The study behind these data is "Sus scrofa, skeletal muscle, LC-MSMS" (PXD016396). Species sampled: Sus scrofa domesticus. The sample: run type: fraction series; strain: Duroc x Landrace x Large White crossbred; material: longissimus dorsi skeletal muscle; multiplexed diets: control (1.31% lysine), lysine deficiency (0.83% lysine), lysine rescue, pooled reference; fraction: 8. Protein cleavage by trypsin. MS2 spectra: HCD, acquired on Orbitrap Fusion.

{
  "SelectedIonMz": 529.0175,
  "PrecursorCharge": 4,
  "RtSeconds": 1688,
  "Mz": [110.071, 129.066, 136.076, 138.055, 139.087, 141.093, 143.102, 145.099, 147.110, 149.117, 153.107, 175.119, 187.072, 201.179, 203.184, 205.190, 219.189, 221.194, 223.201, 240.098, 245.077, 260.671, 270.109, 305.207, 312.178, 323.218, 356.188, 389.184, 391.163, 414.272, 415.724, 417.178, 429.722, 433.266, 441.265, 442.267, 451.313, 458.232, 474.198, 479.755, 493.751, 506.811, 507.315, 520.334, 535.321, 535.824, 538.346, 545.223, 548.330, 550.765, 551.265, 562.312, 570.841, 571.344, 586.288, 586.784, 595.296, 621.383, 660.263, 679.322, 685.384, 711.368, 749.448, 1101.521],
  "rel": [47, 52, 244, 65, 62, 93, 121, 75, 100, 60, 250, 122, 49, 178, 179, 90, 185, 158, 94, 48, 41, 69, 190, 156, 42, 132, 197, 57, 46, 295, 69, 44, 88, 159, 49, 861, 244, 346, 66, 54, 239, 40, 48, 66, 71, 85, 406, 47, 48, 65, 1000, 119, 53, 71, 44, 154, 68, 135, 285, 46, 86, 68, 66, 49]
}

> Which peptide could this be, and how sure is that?
(+304.21)-HPGDFGADAQGAM(+15.99)SK(+304.21)
Reliability: firm

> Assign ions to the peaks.
y1 (451.313) | y2 (538.346) | y3 (685.384) | b1 (442.267) | b4 (711.368) | b4^2 (356.188) | b5^2 (429.722) | b6^2 (458.232) | b7^2 (493.751) | b8 (1101.521) | b8^2 (551.265) | b9^2 (586.784) | b11^2 (679.322) | y2-18 (520.334) | y2-18^2 (260.671) | y3-64 (621.383) | a1 (414.272) | internal-GA (129.066) | internal-AD (187.072) | internal-PGD (270.109) | internal-PGDFG (474.198) | imm. H (110.071)

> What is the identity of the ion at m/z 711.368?
m/z: 711.368 | Ion: b4 | Description: the first 4 residues (HPGD), charge 1+